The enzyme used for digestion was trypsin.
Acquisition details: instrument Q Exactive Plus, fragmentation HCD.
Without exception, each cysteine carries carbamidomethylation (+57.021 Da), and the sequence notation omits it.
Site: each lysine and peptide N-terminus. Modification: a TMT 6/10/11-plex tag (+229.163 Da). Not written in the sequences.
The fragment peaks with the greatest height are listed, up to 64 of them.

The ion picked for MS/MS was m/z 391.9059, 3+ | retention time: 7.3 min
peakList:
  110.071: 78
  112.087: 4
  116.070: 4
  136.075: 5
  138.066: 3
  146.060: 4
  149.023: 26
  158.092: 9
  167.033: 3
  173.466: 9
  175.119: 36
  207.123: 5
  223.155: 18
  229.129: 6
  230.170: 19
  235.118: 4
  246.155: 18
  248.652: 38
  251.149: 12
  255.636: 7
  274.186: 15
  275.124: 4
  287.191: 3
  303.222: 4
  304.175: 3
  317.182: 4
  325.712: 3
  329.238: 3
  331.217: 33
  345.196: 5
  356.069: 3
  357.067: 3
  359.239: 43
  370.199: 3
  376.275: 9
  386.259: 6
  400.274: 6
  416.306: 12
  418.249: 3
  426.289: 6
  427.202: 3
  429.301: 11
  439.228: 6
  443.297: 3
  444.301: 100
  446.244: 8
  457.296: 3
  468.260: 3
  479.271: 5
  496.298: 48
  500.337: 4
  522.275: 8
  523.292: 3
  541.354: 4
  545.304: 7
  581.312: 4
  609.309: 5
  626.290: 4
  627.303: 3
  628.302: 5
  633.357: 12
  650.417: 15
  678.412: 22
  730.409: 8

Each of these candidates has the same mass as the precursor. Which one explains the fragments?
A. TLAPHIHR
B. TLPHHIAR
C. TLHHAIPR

Answer: B
Matched ions (b and y): 4 for A, 12 for B and 4 for C.

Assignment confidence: almost certain
Annotated peaks:
110.071	immonium H
112.087	immonium R-NH3
158.092	y1-NH3
175.119	y1
207.123	int(PH-CO)
223.155	int(HI-CO)
229.129	y2-NH3
230.170	cleaved tag
235.118	int(PH)
246.155	y2
248.652	y4^2+
251.149	int(HI)
275.124	int(HH)
303.222	a1
317.182	y5^2+
331.217	b1
359.239	y3
416.306	a2
426.289	b2-H2O
444.301	b2
479.271	y4-NH3
496.298	y4
541.354	b3
633.357	y5
650.417	a4
678.412	b4
730.409	y6